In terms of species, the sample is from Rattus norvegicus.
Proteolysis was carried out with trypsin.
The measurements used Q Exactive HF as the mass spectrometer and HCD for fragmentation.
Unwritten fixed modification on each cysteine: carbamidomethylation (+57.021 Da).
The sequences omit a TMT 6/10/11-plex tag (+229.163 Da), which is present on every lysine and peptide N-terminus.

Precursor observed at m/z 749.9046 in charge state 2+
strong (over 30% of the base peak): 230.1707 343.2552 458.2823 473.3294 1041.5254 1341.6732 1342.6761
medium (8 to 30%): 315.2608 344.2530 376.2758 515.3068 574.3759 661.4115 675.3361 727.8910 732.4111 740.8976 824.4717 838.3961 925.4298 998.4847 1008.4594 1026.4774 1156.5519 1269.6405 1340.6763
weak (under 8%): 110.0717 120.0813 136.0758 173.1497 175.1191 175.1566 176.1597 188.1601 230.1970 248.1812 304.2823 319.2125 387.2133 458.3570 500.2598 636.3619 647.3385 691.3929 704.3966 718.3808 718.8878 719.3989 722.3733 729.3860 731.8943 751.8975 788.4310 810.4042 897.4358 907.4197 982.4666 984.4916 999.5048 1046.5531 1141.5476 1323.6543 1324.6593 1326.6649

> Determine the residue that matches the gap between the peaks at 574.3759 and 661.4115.
It works out to 87.0356, which fits serine (S) (residue mass 87.0320).

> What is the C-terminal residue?
That is lysine (K).

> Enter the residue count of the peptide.
9 amino acid residues.

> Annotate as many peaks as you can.
376.2758: y(1) | 473.3294: y(2) | 574.3759: y(3) | 661.4115: y(4) | 824.4717: y(5) | 1041.5254: y(7) | 1156.5519: y(8) | 343.2552: b(1) | 458.2823: b(2) | 515.3068: b(3) | 675.3361: b(4) | 838.3961: b(5) | 925.4298: b(6) | 1026.4774: b(7) | 907.4197: b(6)-H2O | 1008.4594: b(7)-H2O | 315.2608: a(1) | 647.3385: a(4) | 810.4042: a(5) | 897.4358: a(6) | 998.4847: a(7) | 740.8976: prec-H2O²⁺ | 136.0758: Y immonium | 230.1707: whole tag

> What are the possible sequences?
LDGCYSTPK
Confidence: very high, 99%
Also possible: nothing close

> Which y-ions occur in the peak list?
y1, y2, y3, y4, y5, y7 and y8.

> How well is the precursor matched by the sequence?
m/z calculated: 749.9024. Resulting error: +2.9 ppm.